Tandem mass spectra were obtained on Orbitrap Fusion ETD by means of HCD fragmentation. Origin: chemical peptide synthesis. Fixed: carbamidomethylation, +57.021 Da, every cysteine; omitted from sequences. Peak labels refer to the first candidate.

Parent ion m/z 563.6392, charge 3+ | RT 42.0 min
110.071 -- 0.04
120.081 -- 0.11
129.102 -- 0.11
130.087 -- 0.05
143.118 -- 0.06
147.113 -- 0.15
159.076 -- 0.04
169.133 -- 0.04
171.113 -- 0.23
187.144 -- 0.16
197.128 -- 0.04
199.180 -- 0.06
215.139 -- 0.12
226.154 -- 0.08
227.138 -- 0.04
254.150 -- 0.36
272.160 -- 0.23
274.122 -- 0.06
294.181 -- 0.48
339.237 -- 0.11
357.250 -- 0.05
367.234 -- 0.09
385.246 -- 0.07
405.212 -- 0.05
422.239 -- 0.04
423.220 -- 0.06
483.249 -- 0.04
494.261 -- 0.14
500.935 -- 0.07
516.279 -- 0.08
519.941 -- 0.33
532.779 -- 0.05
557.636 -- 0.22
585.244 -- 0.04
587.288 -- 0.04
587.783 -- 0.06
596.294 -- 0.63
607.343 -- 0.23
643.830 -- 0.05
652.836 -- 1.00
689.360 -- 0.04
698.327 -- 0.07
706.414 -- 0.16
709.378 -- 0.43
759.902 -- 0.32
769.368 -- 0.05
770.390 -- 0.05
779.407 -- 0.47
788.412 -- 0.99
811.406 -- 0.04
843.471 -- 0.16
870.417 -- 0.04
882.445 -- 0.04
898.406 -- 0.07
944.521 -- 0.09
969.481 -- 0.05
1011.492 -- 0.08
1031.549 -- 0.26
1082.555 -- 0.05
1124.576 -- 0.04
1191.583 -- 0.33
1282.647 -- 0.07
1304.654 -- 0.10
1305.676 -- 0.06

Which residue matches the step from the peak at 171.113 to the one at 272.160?
The peaks are 101.047 apart, matching threonine (T) with residue mass 101.048.

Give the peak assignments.
110.071 = imm. H, 120.081 = imm. F, 129.102 = y(1)-18, 130.087 = y(1)-17, 143.118 = a(2), 147.113 = y(1), 159.076 = internal GT, 171.113 = b(2), 187.144 = internal TL-28, 197.128 = internal TL-18, 215.139 = internal TL, 254.150 = b(3)-18, 272.160 = b(3), 274.122 = internal LC, 294.181 = y(2), 357.250 = a(4), 367.234 = b(4)-18, 385.246 = b(4), 405.212 = y(3)-18, 422.239 = y(7)^2, 423.220 = y(3), 483.249 = b(9)-18^2, 494.261 = y(4), 516.279 = y(9)^2, 532.779 = b(10)-18^2, 557.636 = prec-18^3, 587.288 = y(10)-18^2, 587.783 = y(10)-17^2, 596.294 = y(10)^2, 607.343 = y(5), 643.830 = y(11)-18^2, 652.836 = y(11)^2, 706.414 = y(6), 709.378 = y(12)^2, 759.902 = y(13)^2, 779.407 = y(14)-18^2, 788.412 = y(14)^2, 843.471 = y(7), 944.521 = y(8), 1031.549 = y(9), 1082.555 = b(10), 1191.583 = y(10), 1304.654 = y(11), 1305.676 = y(11)+i

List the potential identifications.
IGTLLCSTHVLAEFK
Certainty: near certain, 99%

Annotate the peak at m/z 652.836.
The peak at m/z 652.836 is assigned to y(11)^2, which represents the last 11 residues (LCSTHVLAEFK), charge 2+.

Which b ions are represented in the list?
b2, b3, b4 and b10.

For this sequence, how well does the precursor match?
From the calculated m/z, 563.6395, an error of -0.6 ppm follows.